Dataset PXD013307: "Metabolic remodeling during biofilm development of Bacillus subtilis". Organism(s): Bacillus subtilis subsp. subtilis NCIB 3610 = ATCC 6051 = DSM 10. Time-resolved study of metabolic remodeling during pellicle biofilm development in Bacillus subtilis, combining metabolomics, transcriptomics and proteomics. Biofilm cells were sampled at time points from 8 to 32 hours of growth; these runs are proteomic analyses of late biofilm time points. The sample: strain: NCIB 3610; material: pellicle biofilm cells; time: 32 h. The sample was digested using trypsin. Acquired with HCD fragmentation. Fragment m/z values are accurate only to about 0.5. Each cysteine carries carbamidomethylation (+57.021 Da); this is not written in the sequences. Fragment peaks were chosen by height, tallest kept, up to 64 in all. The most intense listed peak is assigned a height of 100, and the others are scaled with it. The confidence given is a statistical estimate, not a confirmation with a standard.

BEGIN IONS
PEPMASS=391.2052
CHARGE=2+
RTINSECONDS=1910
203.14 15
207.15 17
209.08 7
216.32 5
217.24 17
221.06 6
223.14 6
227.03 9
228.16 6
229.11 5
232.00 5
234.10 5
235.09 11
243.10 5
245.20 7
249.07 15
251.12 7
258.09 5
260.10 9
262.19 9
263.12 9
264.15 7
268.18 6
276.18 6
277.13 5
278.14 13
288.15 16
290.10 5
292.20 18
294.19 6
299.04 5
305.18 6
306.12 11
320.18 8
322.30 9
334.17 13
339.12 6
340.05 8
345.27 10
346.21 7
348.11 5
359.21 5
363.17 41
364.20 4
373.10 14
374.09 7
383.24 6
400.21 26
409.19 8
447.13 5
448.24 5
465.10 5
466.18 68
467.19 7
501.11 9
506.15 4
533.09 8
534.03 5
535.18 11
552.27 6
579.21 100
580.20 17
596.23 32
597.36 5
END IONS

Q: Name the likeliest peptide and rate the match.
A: AMLGSFR
Posterior probability: 0.90

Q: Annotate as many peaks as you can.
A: 203.14 is b2; 288.15 is a3; 322.30 is y2; 373.10 is b4; 409.19 is y3; 448.24 is y4-H2O; 466.18 is y4; 467.19 is y4+i; 579.21 is y5; 580.20 is y5+i

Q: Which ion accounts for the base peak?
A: The identity of the m/z 579.21 peak is y5: the last 5 residues (LGSFR), charge 1+.